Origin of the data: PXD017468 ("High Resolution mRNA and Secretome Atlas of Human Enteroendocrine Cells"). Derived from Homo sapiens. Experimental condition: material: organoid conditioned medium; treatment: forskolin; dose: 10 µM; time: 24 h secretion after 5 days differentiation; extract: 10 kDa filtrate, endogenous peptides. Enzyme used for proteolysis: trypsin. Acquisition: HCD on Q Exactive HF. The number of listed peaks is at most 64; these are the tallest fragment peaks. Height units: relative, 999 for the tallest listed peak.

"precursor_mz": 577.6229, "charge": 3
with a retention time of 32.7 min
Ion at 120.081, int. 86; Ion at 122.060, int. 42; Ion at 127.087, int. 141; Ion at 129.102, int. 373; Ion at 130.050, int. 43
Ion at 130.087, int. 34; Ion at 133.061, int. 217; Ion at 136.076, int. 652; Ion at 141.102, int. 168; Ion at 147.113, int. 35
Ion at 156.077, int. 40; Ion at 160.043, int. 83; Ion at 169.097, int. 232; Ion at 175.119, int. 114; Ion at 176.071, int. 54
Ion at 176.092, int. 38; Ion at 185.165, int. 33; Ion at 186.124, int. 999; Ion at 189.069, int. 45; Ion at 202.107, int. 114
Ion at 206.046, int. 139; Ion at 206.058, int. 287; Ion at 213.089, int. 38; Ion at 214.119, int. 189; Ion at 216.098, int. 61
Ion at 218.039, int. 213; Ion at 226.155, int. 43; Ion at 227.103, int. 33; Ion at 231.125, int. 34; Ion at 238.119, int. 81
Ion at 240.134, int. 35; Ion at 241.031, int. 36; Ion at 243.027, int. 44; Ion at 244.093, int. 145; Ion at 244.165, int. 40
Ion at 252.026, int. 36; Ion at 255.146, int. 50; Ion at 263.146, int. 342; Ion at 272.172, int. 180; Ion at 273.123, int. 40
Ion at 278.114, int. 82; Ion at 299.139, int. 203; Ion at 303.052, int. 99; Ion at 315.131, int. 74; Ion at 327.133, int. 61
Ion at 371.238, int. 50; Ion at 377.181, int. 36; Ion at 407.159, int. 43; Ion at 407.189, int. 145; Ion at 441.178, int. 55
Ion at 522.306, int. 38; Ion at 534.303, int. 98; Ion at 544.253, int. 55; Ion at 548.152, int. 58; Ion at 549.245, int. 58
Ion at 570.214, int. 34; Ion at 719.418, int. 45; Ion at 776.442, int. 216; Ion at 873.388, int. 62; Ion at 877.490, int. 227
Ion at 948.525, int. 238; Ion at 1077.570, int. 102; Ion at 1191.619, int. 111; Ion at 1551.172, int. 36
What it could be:
- NVYYNEATGGKYVPR 99%
Molecular formula: C78H115N21O24
Mass error: +2.6 ppm
Intensity explained: 51%
Bonds covered: 12 of 14
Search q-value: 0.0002
Organism: Homo sapiens
Precursor neutral mass: 1729.847 Da
Order not shown by the fragments: N1-V2, G10-K11
Ions assigned: 136.076 imm(Y) | 175.119 y1 | 186.124 y3^2 | 214.119 b2 | 216.098 int(TGG) | 244.093 int(NE) | 255.146 y2-NH3 | 272.172 y2 | 278.114 int(YN) | 299.139 int(YY-CO) | 315.131 int(NEA) | 327.133 int(YY) | 371.238 y3 | 377.181 b3 | 407.159 int(YNE) | 441.178 int(YYN) | 534.303 y4 | 719.418 y6 | 776.442 y7 | 877.490 y8 | 948.525 y9 | 1077.570 y10 | 1191.619 y11